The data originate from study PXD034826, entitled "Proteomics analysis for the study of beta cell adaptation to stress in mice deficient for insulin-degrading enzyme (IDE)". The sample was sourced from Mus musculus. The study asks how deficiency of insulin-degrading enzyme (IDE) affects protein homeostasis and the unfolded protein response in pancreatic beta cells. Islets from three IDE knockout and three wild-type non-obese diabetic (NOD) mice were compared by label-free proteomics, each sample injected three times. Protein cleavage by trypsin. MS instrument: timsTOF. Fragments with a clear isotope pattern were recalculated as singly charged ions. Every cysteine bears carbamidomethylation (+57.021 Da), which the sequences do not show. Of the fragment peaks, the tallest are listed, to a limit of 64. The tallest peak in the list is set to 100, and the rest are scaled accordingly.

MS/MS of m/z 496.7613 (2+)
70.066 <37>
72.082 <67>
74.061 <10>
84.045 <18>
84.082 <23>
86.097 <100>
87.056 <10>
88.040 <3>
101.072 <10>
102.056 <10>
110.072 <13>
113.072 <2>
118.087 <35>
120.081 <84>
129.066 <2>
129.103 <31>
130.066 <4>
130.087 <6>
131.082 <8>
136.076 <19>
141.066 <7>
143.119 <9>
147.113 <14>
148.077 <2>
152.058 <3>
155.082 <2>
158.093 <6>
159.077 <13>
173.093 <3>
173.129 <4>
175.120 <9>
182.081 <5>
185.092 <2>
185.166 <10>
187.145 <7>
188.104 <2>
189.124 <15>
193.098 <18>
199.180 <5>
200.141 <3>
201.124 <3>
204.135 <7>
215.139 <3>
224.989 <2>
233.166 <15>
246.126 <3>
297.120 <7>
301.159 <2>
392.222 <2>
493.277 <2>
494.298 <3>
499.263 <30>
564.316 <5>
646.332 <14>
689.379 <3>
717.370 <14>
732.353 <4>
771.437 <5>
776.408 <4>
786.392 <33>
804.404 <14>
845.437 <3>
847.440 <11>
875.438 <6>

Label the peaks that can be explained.
118.09 y1, 189.12 y2, 499.26 b4, 646.33 b5, 717.37 b6, 804.40 b7, 875.44 b8, 786.39 b7-H2O, 689.38 a6, 776.41 a7, 847.44 a8, 131.08 AS-CO internal, 141.07 AS-H2O internal, 159.08 AS internal, 72.08 immonium V, 86.10 immonium L/I, 87.06 immonium N, 88.04 immonium D, 120.08 immonium F

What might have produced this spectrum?
1. RLNDFASAV	0.98

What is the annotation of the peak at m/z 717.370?
Peak at m/z 717.370, assigned b6: the first 6 residues (RLNDFA), charge 1+.

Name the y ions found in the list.
y1 and y2.

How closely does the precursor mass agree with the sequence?
Theoretical m/z = 496.7616, thus error = -0.7 ppm.